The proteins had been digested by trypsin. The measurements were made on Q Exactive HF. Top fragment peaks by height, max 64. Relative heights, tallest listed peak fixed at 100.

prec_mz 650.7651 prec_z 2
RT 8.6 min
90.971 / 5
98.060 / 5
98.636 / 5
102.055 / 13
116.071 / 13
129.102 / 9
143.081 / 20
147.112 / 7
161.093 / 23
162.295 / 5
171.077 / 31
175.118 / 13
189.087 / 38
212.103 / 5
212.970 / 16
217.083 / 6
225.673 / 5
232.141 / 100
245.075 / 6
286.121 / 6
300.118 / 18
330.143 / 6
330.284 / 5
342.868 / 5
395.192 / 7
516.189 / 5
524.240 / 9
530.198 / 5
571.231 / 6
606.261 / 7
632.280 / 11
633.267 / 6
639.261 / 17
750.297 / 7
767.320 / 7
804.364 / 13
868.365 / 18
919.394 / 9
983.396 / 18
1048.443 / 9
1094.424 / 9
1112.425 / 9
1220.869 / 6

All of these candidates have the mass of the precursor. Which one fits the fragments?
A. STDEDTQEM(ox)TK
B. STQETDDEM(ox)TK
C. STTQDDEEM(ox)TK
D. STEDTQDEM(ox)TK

STEDTQDEM(ox)TK, candidate D.

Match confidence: near certain
Fragment assignments:
* 147.112 = y1
* 395.192 = y3
* 524.240 = y4
* 639.261 = y5
* 767.320 = y6
* 868.365 = y7
* 983.396 = y8
* 1112.425 = y9
* 189.087 = b2
* 129.102 = y1-H2O
* 750.297 = y6-NH3
* 804.364 = y7-CH4SO
* 919.394 = y8-CH4SO
* 1048.443 = y9-CH4SO
* 1094.424 = y9-H2O
* 171.077 = b2-H2O
* 300.118 = b3-H2O
* 516.189 = b5-H2O
* 161.093 = a2
* 217.083 = int DT
* 245.075 = int ED
* 102.055 = imm. E